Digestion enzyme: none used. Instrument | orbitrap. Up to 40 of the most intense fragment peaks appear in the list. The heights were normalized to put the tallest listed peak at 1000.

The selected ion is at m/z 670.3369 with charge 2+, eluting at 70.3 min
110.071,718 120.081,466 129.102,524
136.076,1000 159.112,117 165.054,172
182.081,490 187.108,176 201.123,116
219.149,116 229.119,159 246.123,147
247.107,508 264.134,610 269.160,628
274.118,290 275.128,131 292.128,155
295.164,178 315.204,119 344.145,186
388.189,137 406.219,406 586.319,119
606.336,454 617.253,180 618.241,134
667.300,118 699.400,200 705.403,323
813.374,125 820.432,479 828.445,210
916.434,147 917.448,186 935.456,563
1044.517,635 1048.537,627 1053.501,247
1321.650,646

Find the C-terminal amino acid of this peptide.
Leucine or isoleucine [L/I].

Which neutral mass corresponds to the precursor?
1338.659 Da = 2 × (m/z − 1.00728).

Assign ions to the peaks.
m/z 269.160: y2+ +HL
m/z 406.219: y3+ +H
m/z 606.336: y5+ +SL
m/z 705.403: y6+ +V
m/z 820.432: y7+ +D
m/z 935.456: y8+ +D
m/z 1048.537: y9+ +L
m/z 292.128: b2+ +QY
m/z 917.448: y8-H2O+
m/z 274.118: b2-H2O+
m/z 388.189: b3-NH3+
m/z 617.253: b5-H2O+
m/z 618.241: b5-NH3+
m/z 916.434: b8-H2O+
m/z 1053.501: b9-H2O+
m/z 264.134: a2+
m/z 201.123: int SL
m/z 229.119: int LD
m/z 344.145: int LDD
m/z 110.071: imm(H)
m/z 136.076: imm(Y)

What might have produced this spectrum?
QYLDDVSLHHL (prob. 99%)
Likely also present: VSAKEALETDLY (2+, m/z 669.84): y1+ 182.081, b2+ 187.108, y2+ 295.164, b6+ 586.319, b7+ 699.400, b8+ 828.445, b10+ 1044.517